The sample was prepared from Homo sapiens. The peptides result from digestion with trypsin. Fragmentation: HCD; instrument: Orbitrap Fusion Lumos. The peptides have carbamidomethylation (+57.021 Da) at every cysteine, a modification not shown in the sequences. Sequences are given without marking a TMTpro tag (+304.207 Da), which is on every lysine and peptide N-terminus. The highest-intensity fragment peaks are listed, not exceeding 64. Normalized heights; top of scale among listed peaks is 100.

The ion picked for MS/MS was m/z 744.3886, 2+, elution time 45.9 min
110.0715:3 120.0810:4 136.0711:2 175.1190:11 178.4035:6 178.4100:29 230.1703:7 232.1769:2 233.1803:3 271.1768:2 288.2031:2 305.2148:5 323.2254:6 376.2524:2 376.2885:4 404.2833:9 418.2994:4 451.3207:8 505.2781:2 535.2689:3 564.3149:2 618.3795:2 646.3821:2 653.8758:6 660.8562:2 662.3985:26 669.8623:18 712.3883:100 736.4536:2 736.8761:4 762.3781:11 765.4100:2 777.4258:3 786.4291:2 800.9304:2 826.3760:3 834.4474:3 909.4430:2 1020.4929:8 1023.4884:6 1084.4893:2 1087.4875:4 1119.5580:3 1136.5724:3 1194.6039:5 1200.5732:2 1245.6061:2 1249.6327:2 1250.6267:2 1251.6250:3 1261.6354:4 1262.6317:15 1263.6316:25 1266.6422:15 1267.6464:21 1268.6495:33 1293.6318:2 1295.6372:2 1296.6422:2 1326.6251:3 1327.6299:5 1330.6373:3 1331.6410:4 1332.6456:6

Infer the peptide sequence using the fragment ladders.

The 2+ precursor at m/z 744.3886 corresponds to a neutral mass of 1486.763 Da.

y series, C-terminal residue first, counted from water plus a proton (19.018):
y1 175.1190: +156.1012 = R
y2 288.2031: +113.0841 = L/I
y(n) 662.3985: +374.1954 = unidentified residues
y(n) 777.4258: +115.0273 = D
y(n) 1084.4893: +307.0635 = a gap (could be C(+57.02) + M(+15.99), in either order)
Remaining mass between the last y ion and MH+: 403.28 = V with the terminal +304.21

The b series goes from the N-terminus, and its starting value is a proton (1.007):
b1 404.2833: +403.2760 = V with the terminal +304.21
b2 564.3149: +160.0316 = C(+57.02)
b4 826.3760: +262.0611 = a gap (could be D + M(+15.99), or M + M, in either order)
b6 1087.4875: +261.1115 = a gap (could be F + N, in either order)
b7 1200.5732: +113.0857 = L/I
From the final b ion to the full peptide (MH+, water subtracted): 269.19 = a gap (could be L/I + R, in either order)

Given the precursor mass, the b ion at 564.3149 and the y ion at 777.4258 break bonds that are 147.04 apart: M(+15.99)

Partial sequence: VCM(ox)D(261.1115 Da)LLR. Leu and Ile weigh the same, so both are written L.

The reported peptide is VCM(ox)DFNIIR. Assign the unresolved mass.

261.1115 = FN (calculated 261.111)
Total: 1486.760 Da calculated, 1486.763 Da from the precursor.

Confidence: almost certain
Annotation: 175.1190 y1, 288.2031 y2, 662.3985 y5, 777.4258 y6, 1084.4893 y8, 404.2833 b1, 564.3149 b2, 826.3760 b4, 1087.4875 b6, 1200.5732 b7, 271.1768 y2-NH3, 1020.4929 y8-CH4SO, 762.3781 b4-CH4SO, 909.4430 b5-CH4SO, 1023.4884 b6-CH4SO, 1136.5724 b7-CH4SO, 1295.6372 b8-H2O, 376.2885 a1, 712.3883 precursor-CH4SO 2+, 120.0810 immonium F, 305.2148 whole tag, 1296.6422 b8-H2O isotope